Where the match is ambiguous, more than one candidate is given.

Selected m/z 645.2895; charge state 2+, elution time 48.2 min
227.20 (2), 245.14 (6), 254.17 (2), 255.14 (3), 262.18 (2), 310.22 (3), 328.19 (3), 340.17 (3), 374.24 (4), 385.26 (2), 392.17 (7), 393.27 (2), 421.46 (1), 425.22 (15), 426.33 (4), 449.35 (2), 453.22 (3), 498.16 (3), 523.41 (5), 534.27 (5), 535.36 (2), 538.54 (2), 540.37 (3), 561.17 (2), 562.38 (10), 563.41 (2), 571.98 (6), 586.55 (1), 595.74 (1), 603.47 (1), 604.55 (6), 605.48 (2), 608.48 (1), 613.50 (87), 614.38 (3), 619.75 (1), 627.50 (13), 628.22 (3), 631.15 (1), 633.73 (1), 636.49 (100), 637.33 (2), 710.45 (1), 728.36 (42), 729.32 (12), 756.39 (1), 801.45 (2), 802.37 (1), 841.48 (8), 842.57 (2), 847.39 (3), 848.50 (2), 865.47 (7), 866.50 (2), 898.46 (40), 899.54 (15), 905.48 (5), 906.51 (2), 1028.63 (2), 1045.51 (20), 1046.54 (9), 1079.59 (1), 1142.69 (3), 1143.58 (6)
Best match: M[Oxidation]PFGISTDYDK
Assignment confidence: 99%
PTMs: oxidation on M1
Molecular formula: C57H84N12O20S
Calculated monoisotopic mass: 1288.5646 Da
Precursor error: -0.1 ppm
Matched intensity: 64%
Bonds covered: 9 of 10
Measured neutral mass: 1288.564 Da
Residues whose order the peaks leave open: S6-T7
Fragment ions: 262.18 -> y2, 374.24 -> b3-18, 392.17 -> b3, 393.27 -> b3 13C, 425.22 -> y3, 426.33 -> y3 13C, 449.35 -> b4, 534.27 -> a5, 540.37 -> y4, 562.38 -> b5, 563.41 -> b5 13C, 571.98 -> y10^2, 636.49 -> precursor-18^2, 728.36 -> y6, 729.32 -> y6 13C, 841.48 -> y7, 842.57 -> y7 13C, 847.39 -> b8-18, 865.47 -> b8, 866.50 -> b8 13C, 898.46 -> y8, 899.54 -> y8 13C, 1045.51 -> y9, 1046.54 -> y9 13C, 1142.69 -> y10, 1143.58 -> b10

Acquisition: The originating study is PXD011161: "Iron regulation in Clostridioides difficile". The sample material stems from Clostridioides difficile 050-P50-2011. Conditions of this sample: material: cells (cytoplasmic proteome); genotype: wild type; treatment: high iron; dose: 15 µM iron; time: exponential growth phase; medium: Clostridium difficile minimal medium (CDMM). Digest: trypsin. Spectra were acquired by CID fragmentation; the instrument was LTQ Orbitrap Elite. MS2 resolution: low (0.5 m/z tolerance).